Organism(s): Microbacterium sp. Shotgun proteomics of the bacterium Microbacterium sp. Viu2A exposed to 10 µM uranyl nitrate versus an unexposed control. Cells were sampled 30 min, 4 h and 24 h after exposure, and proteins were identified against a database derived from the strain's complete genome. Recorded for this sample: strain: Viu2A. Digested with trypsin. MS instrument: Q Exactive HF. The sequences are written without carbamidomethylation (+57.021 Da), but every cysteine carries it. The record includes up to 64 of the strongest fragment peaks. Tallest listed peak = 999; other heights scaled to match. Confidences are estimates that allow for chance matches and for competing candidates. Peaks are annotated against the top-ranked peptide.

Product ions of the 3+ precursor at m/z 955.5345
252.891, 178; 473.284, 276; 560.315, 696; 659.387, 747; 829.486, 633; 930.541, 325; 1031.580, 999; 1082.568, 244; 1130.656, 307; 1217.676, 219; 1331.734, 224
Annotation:
mz,ion
1031.580,y10+
659.387,y6+
560.315,y5+
829.486,y8+
930.541,y9+
1130.656,y11+
473.284,y4+
1082.568,b12+
1331.734,y13+
1217.676,y12+
Leading candidate: LNVGDTAVALGAPLGLANSVTTGIVSALNR
Assignment confidence: 90%
Modified residues: none | Elemental formula: C124H214N36O41 | Precursor error: +1.7 ppm | Matched intensity: 96% | Backbone bonds with an ion: 10 of 29 | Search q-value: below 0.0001 | Order not shown by the fragments: L1-A12, P13-A17, G23-I24, A27-R30